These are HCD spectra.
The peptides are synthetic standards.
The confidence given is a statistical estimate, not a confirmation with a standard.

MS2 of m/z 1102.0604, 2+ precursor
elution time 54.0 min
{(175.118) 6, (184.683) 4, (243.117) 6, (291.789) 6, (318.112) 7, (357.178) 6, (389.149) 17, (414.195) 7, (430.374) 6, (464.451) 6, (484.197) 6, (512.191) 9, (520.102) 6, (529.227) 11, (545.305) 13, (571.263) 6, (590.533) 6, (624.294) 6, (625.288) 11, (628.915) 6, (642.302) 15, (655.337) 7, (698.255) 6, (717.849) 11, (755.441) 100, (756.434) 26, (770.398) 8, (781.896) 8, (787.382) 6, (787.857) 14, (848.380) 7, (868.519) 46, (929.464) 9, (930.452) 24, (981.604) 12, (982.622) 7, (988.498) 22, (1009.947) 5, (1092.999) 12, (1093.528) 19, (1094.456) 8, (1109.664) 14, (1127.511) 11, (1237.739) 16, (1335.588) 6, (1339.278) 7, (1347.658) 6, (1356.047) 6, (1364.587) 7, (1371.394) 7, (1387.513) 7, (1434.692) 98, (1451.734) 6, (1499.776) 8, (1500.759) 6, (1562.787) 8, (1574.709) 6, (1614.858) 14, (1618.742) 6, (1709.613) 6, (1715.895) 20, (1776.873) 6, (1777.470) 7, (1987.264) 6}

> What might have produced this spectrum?
1. MDAAVTDDFQQILPIEQLR: 99%

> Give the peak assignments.
175.118 -> y1, 545.305 -> y4, 755.441 -> y6, 868.519 -> y7, 981.604 -> y8, 1109.664 -> y9, 1237.739 -> y10, 1614.858 -> y13, 1715.895 -> y14, 318.112 -> b3, 389.149 -> b4, 1094.456 -> b10, 1335.588 -> b12, 571.263 -> b6-18, 1093.528 -> prec-17^2, 357.178 -> internal-DAAV

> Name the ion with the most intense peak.
m/z 755.441 is y6: the last 6 residues (PIEQLR), charge 1+.

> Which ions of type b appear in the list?
b3, b4, b10 and b12.

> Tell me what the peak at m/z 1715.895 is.
The peak at m/z 1715.895 is the ion y14, which here means the last 14 residues (TDDFQQILPIEQLR), charge 1+.

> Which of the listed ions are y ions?
y1, y4, y6, y7, y8, y9, y10, y13 and y14.